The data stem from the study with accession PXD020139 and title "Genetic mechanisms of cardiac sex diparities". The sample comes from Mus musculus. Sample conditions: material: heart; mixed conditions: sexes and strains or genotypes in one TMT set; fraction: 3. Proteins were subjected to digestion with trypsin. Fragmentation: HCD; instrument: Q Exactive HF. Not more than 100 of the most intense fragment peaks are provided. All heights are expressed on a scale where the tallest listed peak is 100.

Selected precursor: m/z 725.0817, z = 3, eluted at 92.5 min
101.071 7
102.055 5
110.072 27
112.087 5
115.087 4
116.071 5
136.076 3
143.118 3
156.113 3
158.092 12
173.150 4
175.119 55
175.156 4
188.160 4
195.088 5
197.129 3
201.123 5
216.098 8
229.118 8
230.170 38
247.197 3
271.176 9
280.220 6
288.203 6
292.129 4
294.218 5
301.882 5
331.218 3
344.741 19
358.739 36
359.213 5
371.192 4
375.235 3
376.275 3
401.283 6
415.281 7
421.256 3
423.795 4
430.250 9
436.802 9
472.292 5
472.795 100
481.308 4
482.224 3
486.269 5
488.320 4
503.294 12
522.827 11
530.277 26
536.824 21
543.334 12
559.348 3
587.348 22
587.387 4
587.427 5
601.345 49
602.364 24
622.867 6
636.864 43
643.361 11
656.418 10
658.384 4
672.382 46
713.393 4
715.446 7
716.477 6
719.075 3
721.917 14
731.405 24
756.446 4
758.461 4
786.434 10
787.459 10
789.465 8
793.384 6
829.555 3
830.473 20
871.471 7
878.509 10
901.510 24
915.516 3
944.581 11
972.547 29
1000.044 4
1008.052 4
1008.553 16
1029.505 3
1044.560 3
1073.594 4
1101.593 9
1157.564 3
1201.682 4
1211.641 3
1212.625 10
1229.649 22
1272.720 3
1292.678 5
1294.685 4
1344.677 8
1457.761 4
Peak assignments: {"175.119": "y1", "288.203": "y2", "503.294": "y4", "602.364": "y5", "731.405": "y6", "830.473": "y7", "901.510": "y8", "972.547": "y9", "1101.593": "y10", "1229.649": "y11", "1344.677": "y12", "1457.761": "y13", "587.427": "b1", "294.218": "b1(2+)", "716.477": "b2", "358.739": "b2(2+)", "829.555": "b3", "415.281": "b3(2+)", "944.581": "b4", "472.795": "b4(2+)", "536.824": "b5(2+)", "1201.682": "b6", "601.345": "b6(2+)", "1272.720": "b7", "636.864": "b7(2+)", "672.382": "b8(2+)", "721.917": "b9(2+)", "786.434": "b10(2+)", "158.092": "y1-NH3", "271.176": "y2-NH3", "486.269": "y4-NH3", "713.393": "y6-H2O", "1211.641": "y11-H2O", "1212.625": "y11-NH3", "719.075": "precursor-H2O(3+)", "201.123": "int ID-CO", "216.098": "int SQ", "229.118": "int ID", "371.192": "int EAAV", "101.071": "imm(Q)", "102.055": "imm(E)", "112.087": "imm(R-NH3)", "230.170": "intact tag"}
Sequences that fit: {"[+229.1629]-K[+229.1629]EIDQEAAVEVSQLR": "99%"}
Mods: a TMT 6/10/11-plex tag on the N-terminus and a TMT 6/10/11-plex tag on K1 | Molecular formula: C88[13C]8H163N23[15N]2O31 | Error: +3.5 ppm | Explained intensity: 66% | Cleavages seen: 13 of 14 | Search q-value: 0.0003 | From protein: Cytochrome b-c1 complex subunit Rieske, mitochondrial (Uqcrfs1, Q9CR68) | Location: 182-196 | Species: Mus musculus | Measured neutral mass: 2172.223 Da | Stretches of unproven order: S12-Q13